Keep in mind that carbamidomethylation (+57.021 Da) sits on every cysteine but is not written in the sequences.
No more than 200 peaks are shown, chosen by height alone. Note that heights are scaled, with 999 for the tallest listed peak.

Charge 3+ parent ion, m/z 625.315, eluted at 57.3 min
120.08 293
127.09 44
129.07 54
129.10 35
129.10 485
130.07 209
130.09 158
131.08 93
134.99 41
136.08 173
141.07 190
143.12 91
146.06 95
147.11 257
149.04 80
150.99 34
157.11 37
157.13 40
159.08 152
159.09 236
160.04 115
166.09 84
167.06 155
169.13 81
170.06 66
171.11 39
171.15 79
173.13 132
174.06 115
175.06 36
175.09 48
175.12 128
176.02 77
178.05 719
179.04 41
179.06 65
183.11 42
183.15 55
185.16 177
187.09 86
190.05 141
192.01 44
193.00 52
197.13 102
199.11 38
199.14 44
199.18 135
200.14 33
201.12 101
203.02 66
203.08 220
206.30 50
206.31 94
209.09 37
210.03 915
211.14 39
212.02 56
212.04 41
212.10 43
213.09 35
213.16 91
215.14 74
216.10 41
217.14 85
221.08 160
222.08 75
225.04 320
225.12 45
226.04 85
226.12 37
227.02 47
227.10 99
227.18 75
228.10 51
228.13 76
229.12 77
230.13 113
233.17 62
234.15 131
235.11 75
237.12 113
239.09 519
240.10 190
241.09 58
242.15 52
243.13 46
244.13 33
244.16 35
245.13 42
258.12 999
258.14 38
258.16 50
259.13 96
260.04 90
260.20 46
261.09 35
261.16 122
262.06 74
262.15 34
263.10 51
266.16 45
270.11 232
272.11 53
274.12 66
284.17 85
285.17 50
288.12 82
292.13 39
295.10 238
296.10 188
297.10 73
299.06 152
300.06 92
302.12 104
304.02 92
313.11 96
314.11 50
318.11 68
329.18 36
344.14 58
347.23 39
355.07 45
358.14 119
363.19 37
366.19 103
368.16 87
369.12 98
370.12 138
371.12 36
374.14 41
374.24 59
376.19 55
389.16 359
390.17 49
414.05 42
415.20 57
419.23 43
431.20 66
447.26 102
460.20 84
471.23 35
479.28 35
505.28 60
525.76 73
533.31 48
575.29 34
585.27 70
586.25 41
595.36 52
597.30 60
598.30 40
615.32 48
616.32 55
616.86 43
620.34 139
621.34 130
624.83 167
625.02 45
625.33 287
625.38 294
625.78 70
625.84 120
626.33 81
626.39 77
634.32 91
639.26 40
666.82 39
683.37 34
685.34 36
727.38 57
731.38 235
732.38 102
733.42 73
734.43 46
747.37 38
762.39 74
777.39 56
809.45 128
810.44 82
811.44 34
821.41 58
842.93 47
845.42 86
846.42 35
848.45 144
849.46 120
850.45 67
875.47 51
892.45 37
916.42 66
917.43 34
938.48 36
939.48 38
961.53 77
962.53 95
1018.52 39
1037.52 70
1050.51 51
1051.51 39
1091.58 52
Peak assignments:
147.11,y(1) +K
261.16,y(2) +N
131.08,y(2)++
374.24,y(3) +L
505.28,y(4) +M
634.32,y(5) +E
731.38,y(6) +P
366.19,y(6)++
845.42,y(7) +N
174.06,b(1) +(+42.01)-M
302.12,b(2) +Q
415.20,b(3) +L
916.42,b(7)
129.10,y(1)-H2O
130.09,y(1)-NH3
244.13,y(2)-NH3
146.06,a(1)
274.12,a(2)
175.06,b(1) 13C
732.38,y(6) 13C
846.42,y(7) 13C
917.43,b(7) 13C
Shortlist: {"(+42.01)-MQLKPM(+15.99)EINPEMLNK": 0.65, "(+42.01)-M(+15.99)QLKPMEINPEMLNK": 0.25}
The doubt is over which residue is modified.
Neutral mass: 1872.923 Da

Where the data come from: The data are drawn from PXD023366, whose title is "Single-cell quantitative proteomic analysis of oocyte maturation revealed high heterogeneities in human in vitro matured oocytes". Sample source (organism): Homo sapiens. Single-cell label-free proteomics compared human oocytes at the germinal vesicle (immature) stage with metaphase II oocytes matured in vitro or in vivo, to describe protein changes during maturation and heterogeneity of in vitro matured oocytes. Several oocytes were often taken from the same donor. The protease used was trypsin. Instrument: Q Exactive HF; fragmentation: HCD.